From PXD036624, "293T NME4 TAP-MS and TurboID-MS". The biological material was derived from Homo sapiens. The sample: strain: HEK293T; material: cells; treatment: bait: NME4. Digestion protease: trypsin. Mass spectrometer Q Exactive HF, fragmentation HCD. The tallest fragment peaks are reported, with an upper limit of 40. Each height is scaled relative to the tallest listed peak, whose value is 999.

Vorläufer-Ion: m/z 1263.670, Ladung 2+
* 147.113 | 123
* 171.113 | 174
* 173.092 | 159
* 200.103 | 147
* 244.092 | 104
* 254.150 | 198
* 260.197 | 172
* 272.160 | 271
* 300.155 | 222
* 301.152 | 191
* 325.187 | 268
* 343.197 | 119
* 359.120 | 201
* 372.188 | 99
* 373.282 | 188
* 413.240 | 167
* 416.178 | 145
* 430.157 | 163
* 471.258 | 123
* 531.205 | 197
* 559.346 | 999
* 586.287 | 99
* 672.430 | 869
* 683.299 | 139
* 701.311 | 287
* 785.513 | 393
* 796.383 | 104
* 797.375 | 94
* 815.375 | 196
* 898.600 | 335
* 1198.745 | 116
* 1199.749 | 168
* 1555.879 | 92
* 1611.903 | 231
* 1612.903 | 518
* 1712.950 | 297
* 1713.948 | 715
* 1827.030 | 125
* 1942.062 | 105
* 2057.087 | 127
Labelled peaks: 147.113 -> y1, 260.197 -> y2, 373.282 -> y3, 559.346 -> y5, 672.430 -> y6, 785.513 -> y7, 898.600 -> y8, 1198.745 -> y11, 1611.903 -> y16, 1712.950 -> y17, 171.113 -> b2, 272.160 -> b3, 343.197 -> b4, 471.258 -> b5, 586.287 -> b6, 701.311 -> b7, 254.150 -> b3-H2O, 325.187 -> b4-H2O, 683.299 -> b7-H2O, 796.383 -> b8-H2O, 797.375 -> b8-NH3, 173.092 -> internal AT, 200.103 -> internal AQ, 244.092 -> internal QD, 300.155 -> internal IGE, 301.152 -> internal TAQ, 359.120 -> internal QDD, 372.188 -> internal ATAQ, 413.240 -> internal IIGE, 416.178 -> internal TAQD, 430.157 -> internal AQDD, 1199.749 -> y11 isotope
Suggested sequence: VATAQDDITGD[Dehydrated]GTTSNVLIIGELLK
Confidence: 40%
Alternative assignments: VATAQDDITGDGT[Dehydrated]TSNVLIIGELLK, 25%; VATAQDDITGDGTT[Dehydrated]SNVLIIGELLK, 25%; something unlisted, 10%
The peaks do not settle the modification site.
Observed mass: 2525.325 Da